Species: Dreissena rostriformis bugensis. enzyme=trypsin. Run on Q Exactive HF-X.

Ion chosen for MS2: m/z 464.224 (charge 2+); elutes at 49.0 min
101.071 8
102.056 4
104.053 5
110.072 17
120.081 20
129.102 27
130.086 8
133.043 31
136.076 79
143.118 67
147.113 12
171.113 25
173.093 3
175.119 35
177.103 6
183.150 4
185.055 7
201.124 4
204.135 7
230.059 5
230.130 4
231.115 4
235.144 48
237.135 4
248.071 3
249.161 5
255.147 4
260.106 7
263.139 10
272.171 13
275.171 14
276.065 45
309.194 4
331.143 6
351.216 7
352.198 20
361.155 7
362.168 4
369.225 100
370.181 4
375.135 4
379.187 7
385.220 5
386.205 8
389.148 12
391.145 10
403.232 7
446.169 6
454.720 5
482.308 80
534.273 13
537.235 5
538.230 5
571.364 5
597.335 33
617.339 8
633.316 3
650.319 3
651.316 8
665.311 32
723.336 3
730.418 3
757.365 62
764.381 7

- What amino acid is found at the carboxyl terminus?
  K (lysine).

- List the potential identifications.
  YVMMQAGK 99%

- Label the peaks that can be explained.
  imm Q at 101.071, imm M at 104.053, y1-H2O at 129.102, y1-NH3 at 130.086, imm Y at 136.076, y1 at 147.113, y2 at 204.135, a2 at 235.144, b2 at 263.139, y3 at 275.171, internal MQA at 331.143, y4-H2O at 385.220, y4-NH3 at 386.205, internal MMQ at 391.145, y4 at 403.232, y5 at 534.273, y6 at 665.311, y7 at 764.381

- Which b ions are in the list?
  b2.

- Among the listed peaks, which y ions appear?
  y1, y2, y3, y4, y5, y6 and y7.